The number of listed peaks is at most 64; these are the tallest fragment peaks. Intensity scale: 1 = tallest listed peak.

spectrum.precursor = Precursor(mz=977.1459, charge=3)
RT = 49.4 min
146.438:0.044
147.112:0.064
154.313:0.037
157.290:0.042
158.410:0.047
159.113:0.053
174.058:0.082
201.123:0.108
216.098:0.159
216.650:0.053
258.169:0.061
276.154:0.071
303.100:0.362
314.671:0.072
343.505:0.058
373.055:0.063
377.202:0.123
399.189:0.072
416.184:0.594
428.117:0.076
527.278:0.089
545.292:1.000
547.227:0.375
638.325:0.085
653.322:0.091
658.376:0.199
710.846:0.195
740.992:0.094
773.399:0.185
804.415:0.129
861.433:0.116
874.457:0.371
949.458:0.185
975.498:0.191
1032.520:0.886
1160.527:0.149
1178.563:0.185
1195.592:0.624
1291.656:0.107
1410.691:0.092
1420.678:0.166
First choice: (+42.01)-MELMAKPTFSIEVSQYGTTDLPATEK 99%
Modified residues: acetylation on the N-terminus
Formula: C129H205N29O44S2
Share of listed intensity explained: 85%
Cleavages seen: 18 of 25
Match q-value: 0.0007
Annotated peaks: 147.11 [y1], 276.15 [y2], 377.20 [y3], 545.29 [y5], 658.38 [y6], 773.40 [y7], 874.46 [y8], 975.50 [y9], 1032.52 [y10], 1195.59 [y11], 1410.69 [y13], 174.06 [b1], 303.10 [b2], 416.18 [b3], 547.23 [b4], 1178.56 [b10], 1291.66 [b11], 1420.68 [b12], 710.85 [b12^2], 949.46 [b16^2], 527.28 [y5-18], 653.32 [y12-18^2], 201.12 [int. SI], 216.10 [int. SQ], 399.19 [int. PATE]

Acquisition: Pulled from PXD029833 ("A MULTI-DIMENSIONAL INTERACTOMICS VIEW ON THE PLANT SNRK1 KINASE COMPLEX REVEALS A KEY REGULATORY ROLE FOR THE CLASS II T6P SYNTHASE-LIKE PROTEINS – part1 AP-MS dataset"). The sample analysed here came from Arabidopsis thaliana. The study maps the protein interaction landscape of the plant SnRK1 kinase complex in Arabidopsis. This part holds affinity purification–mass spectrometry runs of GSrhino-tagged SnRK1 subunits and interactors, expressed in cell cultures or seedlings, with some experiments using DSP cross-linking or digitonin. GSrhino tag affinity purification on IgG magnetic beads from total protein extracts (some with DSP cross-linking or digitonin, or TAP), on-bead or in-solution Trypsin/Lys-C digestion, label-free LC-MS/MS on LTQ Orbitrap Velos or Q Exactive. Peptides were produced with trypsin as the protease.